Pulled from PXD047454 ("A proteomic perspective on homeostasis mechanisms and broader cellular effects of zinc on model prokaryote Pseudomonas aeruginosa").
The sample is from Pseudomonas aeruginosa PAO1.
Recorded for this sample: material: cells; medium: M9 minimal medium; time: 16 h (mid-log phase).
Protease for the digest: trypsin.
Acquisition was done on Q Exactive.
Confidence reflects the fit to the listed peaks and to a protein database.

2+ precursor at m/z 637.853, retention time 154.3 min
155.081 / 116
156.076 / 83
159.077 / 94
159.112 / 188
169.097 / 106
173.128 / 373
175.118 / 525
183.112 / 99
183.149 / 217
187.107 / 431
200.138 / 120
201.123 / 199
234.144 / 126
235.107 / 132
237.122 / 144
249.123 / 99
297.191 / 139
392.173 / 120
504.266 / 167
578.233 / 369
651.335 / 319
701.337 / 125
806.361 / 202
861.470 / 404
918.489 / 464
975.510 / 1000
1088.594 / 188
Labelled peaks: 504.266 [y4] | 651.335 [y5] | 861.470 [y7] | 918.489 [y8] | 975.510 [y9] | 1088.594 [y10] | 187.107 [b2] | 169.097 [b2-H2O] | 159.112 [a2] | 155.081 [int GP] | 173.128 [int SL-CO] | 183.112 [int SL-H2O] | 201.123 [int SL]
Interpretation: VSLGGPIFDLEK (very high, 99%)
Formula: C59H95N13O18
Matched intensity: 62%
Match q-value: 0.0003
Organism: Pseudomonas aeruginosa
Measured neutral mass: 1273.691 Da
Order not fixed by the main ion series: V1-S2, P6-I7, D9-K12